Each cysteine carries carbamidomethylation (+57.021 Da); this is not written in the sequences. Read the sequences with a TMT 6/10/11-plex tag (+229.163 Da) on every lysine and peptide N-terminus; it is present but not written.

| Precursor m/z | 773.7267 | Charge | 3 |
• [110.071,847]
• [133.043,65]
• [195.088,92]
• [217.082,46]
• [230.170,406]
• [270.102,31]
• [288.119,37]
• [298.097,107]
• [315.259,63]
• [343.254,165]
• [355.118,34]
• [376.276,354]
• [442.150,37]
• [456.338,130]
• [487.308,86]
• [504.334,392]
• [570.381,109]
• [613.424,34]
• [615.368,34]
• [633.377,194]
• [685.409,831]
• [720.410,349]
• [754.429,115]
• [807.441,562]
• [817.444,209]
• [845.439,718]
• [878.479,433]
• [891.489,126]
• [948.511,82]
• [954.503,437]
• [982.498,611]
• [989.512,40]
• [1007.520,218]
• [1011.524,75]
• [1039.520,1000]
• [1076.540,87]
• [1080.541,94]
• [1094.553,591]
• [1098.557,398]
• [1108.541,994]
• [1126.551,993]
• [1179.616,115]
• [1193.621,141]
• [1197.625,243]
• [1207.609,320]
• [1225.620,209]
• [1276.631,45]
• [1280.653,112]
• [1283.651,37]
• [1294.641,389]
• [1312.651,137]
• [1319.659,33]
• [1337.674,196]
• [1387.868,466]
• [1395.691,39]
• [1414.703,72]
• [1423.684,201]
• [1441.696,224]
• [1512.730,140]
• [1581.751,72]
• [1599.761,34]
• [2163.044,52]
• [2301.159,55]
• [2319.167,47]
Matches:
1. LINDCHGSVSEASSEQK (prob. 99%)
Modified residues: only the fixed ones; Explained intensity: 91%; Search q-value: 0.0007; Protein match: Lipopolysaccharide-responsive and beige-like anchor protein (LRBA, P50851); Protein positions: 1224-1240; Observed mass: 2318.158 Da
Peak annotations:
110.071	imm. H
133.043	imm. C(cam)
195.088	int. HG
217.082	int. SE
230.170	tag ion
270.102	int. CH-CO
288.119	int. SEA
298.097	int. CH
315.259	a(1)
343.254	b(1)
355.118	int. CHG
376.276	y(1)
442.150	int. CHGS
456.338	b(2)
487.308	y(2)-NH3
504.334	y(2)
570.381	b(3)
615.368	y(3)-H2O
633.377	y(3)
685.409	b(4)
720.410	y(4)
807.441	y(5)
817.444	a(5)
845.439	b(5)
878.479	y(6)
954.503	a(6)
982.498	b(6)
989.512	y(7)-H2O
1007.520	y(7)
1011.524	a(7)
1039.520	b(7)
1076.540	y(8)-H2O
1094.553	y(8)
1098.557	a(8)
1108.541	b(8)-H2O
1126.551	b(8)
1193.621	y(9)
1197.625	a(9)
1207.609	b(9)-H2O
1225.620	b(9)
1280.653	y(10)
1294.641	b(10)-H2O
1312.651	b(10)
1319.659	y(11)-H2O
1337.674	y(11)
1423.684	b(11)-H2O
1441.696	b(11)
1512.730	b(12)
1581.751	b(13)-H2O
1599.761	b(13)
2319.167	p

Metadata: The sample material stems from Homo sapiens. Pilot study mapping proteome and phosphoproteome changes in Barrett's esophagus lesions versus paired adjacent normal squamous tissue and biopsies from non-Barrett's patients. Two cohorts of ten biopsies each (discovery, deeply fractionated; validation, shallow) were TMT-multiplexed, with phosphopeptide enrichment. Experimental condition: material: esophageal biopsy; multiplexed: Barrett's esophagus, paired adjacent normal and non-Barrett's control biopsies. The proteins underwent trypsin digestion. For these measurements the instrument was Q Exactive HF-X. These are deconvoluted peaks, so an ion of higher charge, the precursor included, can appear at its 1+ m/z.